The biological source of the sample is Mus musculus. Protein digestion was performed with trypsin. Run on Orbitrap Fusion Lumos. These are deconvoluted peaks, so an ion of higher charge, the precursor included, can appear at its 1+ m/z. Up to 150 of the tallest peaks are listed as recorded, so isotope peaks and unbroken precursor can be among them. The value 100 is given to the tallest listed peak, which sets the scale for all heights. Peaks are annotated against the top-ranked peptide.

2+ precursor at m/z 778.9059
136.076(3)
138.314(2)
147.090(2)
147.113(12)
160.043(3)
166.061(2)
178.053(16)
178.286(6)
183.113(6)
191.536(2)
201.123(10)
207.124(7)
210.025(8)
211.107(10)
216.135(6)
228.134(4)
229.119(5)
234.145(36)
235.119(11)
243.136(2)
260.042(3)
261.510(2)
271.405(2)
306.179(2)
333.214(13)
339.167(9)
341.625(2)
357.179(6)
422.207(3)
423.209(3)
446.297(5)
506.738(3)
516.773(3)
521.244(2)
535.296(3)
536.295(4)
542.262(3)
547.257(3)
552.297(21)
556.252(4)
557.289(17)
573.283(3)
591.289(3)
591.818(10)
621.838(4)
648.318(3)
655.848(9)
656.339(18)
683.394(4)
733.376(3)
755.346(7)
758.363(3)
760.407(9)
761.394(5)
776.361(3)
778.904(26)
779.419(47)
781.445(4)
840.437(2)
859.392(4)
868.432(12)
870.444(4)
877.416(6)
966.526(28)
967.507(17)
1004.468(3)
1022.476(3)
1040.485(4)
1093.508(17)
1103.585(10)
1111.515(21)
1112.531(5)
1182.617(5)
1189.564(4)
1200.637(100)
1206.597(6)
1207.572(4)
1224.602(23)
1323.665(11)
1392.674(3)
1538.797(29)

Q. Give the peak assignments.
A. 147.113 [y1]; 234.145 [y2]; 333.214 [y3]; 446.297 [y4]; 781.445 [y7]; 966.526 [y9]; 1103.585 [y10]; 552.297 [y10(2+)]; 1200.637 [y11]; 229.119 [b2]; 357.179 [b3]; 591.289 [b5]; 776.361 [b7]; 877.416 [b8]; 1040.485 [b9]; 1111.515 [b10]; 1224.602 [b11]; 1323.665 [b12]; 216.135 [y2-18]; 1182.617 [y11-18]; 591.818 [y11-18(2+)]; 655.848 [y12-18(2+)]; 656.339 [y12-17(2+)]; 211.107 [b2-18]; 339.167 [b3-18]; 573.283 [b5-18]; 758.363 [b7-18]; 1022.476 [b9-18]; 1093.508 [b10-18]; 547.257 [b10-18(2+)]; 1206.597 [b11-18]; 1207.572 [b11-17]; 201.123 [a2]; 778.904 [p(2+)]; 207.124 [internal-PH-28]; 228.134 [internal-VQ]; 235.119 [internal-PH]; 521.244 [internal-PHGQT]; 136.076 [immonium Y]

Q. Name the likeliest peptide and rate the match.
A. {"EVQPHGQTYALVSK": 0.99}